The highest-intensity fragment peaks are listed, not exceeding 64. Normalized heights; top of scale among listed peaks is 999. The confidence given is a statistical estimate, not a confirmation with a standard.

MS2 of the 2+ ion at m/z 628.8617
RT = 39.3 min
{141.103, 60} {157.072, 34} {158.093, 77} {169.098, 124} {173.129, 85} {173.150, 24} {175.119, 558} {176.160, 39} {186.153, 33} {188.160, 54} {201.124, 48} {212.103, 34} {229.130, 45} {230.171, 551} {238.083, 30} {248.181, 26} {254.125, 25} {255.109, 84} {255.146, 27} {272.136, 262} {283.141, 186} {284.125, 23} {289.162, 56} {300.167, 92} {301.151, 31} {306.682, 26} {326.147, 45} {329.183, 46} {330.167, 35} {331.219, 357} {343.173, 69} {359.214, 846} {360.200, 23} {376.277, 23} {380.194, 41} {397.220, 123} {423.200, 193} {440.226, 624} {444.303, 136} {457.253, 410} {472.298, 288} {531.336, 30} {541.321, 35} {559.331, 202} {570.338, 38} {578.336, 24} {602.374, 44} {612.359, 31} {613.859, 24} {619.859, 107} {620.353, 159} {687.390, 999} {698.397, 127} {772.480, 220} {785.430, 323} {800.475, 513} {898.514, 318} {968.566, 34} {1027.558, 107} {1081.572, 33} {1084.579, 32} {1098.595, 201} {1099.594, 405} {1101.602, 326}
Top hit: (+229.16)-EISAGIPANR
Reliability: almost certain, 99%
Alternative assignments: none close
Mods: a TMT 6/10/11-plex tag on the N-terminus; Chemical formula: C51[13C]4H94N15[15N]O17; Theoretical neutral mass: 1255.7087 Da; Mass error: +0.1 ppm; Explained intensity: 78%; Bonds covered: 8 of 9
Fragment matches:
mz,ion
141.103,int PA-CO
158.093,y(1)-NH3
169.098,int PA
173.129,int IS-CO
175.119,y(1)
201.124,int IS
230.171,intact tag
272.136,y(2)-NH3
283.141,int PAN
289.162,y(2)
329.183,int ISAG
331.219,a(1)
343.173,y(3)-NH3
359.214,b(1)
360.200,y(3)
440.226,y(4)-NH3
444.303,a(2)
457.253,y(4)
472.298,b(2)
531.336,a(3)
541.321,b(3)-H2O
559.331,b(3)
570.338,y(5)
612.359,b(4)-H2O
619.859,parent-H2O²⁺
620.353,parent-NH3²⁺
687.390,b(5)
698.397,y(7)
772.480,a(6)
785.430,y(8)
800.475,b(6)
898.514,y(9)
968.566,b(8)

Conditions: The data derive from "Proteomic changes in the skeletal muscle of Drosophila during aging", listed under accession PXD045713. The biological source of the sample is Drosophila melanogaster. Sample details: run type: fraction series; strain: w1118; material: thorax (skeletal muscle), male; mixed conditions: age 1 week and 8 weeks; fraction: 12. Protease: trypsin. Tandem mass spectra were obtained on Orbitrap Fusion by means of HCD fragmentation.